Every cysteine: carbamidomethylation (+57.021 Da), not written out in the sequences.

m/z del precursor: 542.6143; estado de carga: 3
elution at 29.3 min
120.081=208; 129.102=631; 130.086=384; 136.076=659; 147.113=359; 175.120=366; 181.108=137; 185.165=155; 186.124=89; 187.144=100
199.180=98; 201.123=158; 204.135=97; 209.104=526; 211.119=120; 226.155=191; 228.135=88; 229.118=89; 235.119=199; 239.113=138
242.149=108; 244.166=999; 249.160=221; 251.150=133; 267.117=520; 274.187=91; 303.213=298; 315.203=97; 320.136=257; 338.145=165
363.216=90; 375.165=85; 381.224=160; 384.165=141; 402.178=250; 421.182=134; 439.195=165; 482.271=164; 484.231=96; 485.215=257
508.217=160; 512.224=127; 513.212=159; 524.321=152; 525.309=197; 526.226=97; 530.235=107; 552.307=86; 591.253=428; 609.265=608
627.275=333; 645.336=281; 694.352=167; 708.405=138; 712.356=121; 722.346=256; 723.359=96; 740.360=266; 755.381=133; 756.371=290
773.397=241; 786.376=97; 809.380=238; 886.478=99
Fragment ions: 244.17 (y2), 136.08 (imm Y), 129.10 (y1-H2O), 609.27 (b6-H2O), 209.10 (b2), 130.09 (y1-NH3), 147.11 (y1), 627.28 (b6), 756.37 (y6-NH3), 645.34 (y5), 740.36 (b7), 320.14 (b3-H2O), 722.35 (b7-H2O), 402.18 (internal YTH), 773.40 (y6), 235.12 (internal HP), 226.16 (y2-H2O), 439.20 (b4), 338.15 (b3), 482.27 (y4), 508.22 (b5-H2O), 381.22 (y3), 384.17 (internal YTH-H2O), 239.11 (internal TH), 181.11 (a2), 421.18 (b4-H2O), 755.38 (y6-H2O), 211.12 (internal TH-CO), 242.15 (internal IQ), 530.24 (internal QYTH), 886.48 (y7), 526.23 (b5), 363.22 (y3-H2O)
Ranked matches: {"HAETSTLIQYTHPK": "very strong, 99%"}
Mods: none | Precursor mass error: +0.1 ppm | Explained intensity: 63% | Bonds covered: 12 of 13 | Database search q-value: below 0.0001 | Source protein: Esterase (yafA, B4EUU8) | Organism: Proteus mirabilis | Measured neutral mass: 1624.821 Da | Residues the ladder does not order: H1-A2

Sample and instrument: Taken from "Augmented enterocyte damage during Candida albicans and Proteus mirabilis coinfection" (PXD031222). Organisms in this study: Candida albicans and Proteus mirabilis HI4320. Experimental condition: strain: HI4320; medium: KBM cell culture medium; treatment: none (unconditioned medium); time: 5 h. The peptides come from proteins digested with trypsin. Instrument = Q Exactive HF.